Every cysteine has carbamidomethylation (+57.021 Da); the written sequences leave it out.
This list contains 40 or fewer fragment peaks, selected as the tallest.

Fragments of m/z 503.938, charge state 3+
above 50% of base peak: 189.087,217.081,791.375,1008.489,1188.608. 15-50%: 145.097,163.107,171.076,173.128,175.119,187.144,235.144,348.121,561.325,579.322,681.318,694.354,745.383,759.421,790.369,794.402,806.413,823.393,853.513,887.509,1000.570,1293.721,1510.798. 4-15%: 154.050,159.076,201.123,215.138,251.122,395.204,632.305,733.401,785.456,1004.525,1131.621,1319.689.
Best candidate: SEMFKKPTP(ox)STLK (prob. 0.35) / anything else (prob. 0.65)
Matched peaks: 189.087 -> a2; 217.081 -> b2; 348.121 -> b3; 561.325 -> y5; 759.421 -> y7; 887.509 -> y8; 1293.721 -> y11

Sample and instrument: Sample from Homo sapiens. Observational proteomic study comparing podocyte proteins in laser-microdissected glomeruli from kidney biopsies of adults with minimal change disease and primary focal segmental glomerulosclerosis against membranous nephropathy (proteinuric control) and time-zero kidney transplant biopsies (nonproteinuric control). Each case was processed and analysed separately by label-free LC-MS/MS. Experimental condition: material: kidney glomeruli (laser-microdissected, FFPE biopsy); clinical group: membranous nephropathy. The protease here was trypsin. These spectra were measured on Q Exactive.